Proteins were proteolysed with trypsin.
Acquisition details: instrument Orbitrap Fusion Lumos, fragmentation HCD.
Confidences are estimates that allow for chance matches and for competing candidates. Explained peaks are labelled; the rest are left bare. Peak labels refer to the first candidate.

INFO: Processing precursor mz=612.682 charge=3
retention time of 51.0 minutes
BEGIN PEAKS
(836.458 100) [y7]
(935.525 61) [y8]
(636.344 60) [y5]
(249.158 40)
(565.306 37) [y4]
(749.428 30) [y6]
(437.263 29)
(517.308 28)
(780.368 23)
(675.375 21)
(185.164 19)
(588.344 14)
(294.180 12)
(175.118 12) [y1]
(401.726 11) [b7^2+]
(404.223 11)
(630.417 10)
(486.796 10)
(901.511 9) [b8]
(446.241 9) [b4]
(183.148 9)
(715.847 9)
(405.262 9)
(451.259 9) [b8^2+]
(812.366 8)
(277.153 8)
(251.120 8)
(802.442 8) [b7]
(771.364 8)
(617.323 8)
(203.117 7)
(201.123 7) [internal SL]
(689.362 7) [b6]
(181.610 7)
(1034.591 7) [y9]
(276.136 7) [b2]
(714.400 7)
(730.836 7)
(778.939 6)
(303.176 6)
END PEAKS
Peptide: M[Oxidation]KVAKDLVVSLAYQVR, firm
Modified residues: oxidation on M1
Formula: C82H142N22O23S
Calculated monoisotopic mass: 1835.0339 Da
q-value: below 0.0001
Observed mass: 1835.024 Da